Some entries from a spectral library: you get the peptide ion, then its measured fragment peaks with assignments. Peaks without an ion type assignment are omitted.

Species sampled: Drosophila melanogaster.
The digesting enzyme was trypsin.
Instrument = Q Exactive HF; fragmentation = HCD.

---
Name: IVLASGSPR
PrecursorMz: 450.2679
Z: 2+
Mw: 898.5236
msms:
  70.066: 9  # immonium P
  72.081: 28  # immonium V
  86.097: 99  # immonium L/I
  157.134: 12  # internal LA-CO
  175.119: 8  # y1+
  185.129: 11  # internal LA
  185.165: 100  # a2+
  213.160: 62  # b2+
  255.146: 12  # y2-NH3+
  272.171: 3  # y2+
  326.245: 8  # b3+
  335.189: 4  # y7-H2O++
  416.227: 12  # y4+
  503.257: 43  # y5+
  556.282: 4  # y6-H2O+
  574.295: 52  # y6+
  687.379: 96  # y7+
  786.446: 10  # y8+
Chance of being right: 99%

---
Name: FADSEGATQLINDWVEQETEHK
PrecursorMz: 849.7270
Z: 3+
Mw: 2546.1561
msms:
  175.071: 4  # internal DS-CO
  191.118: 48  # a2+
  203.066: 8  # internal DS
  217.081: 5  # internal SE
  219.112: 33  # b2+
  230.077: 4  # internal ND
  230.114: 23  # internal TQ
  256.093: 4  # internal ADS-H2O
  274.104: 8  # internal ADS
  284.172: 18  # y2+
  301.150: 4  # internal ATQ
  314.099: 8  # internal DSE-H2O
  332.109: 4  # internal DSE
  334.140: 31  # b3+
  343.200: 8  # internal TQL
  345.144: 6  # internal SEGA
  403.156: 7  # b4-H2O+
  413.215: 6  # y3+
  416.155: 6  # internal NDW
  421.172: 10  # b4+
  514.266: 21  # y4+
  532.198: 7  # b5-H2O+
  550.218: 5  # b5+
  593.275: 7  # y9++
  625.292: 7  # y5-H2O+
  643.307: 19  # y5+
  678.279: 7  # b7+
  707.818: 7  # y11++
  753.354: 7  # y6-H2O+
  754.336: 11  # y6-NH3+
  771.364: 28  # y6+
  820.913: 6  # y13++
  821.411: 6  # y13++ M+1
  876.426: 11  # y14-NH3++
  882.401: 15  # y7-H2O+
  889.375: 8  # b9-H2O+
  900.406: 73  # y7+
  907.391: 11  # b9+
  935.453: 13  # y15++
  999.479: 78  # y8+
  1002.462: 9  # b10-H2O+
  1020.468: 14  # b10+
  1107.520: 6  # y19++
  1165.039: 9  # y20++
  1168.545: 6  # y9-NH3+
  1185.559: 39  # y9+
  1282.576: 6  # y10-H2O+
  1300.578: 42  # y10+
  1362.607: 6  # b13+
  1396.620: 13  # y11-H2O+
  1397.602: 14  # y11-NH3+
  1414.628: 100  # y11+
  1509.698: 8  # y12-H2O+
  1510.688: 8  # y12-NH3+
  1527.715: 50  # y12+
  1640.785: 25  # y13+
  1751.797: 7  # y14-NH3+
  1869.885: 8  # y15+
Chance of being right: 99%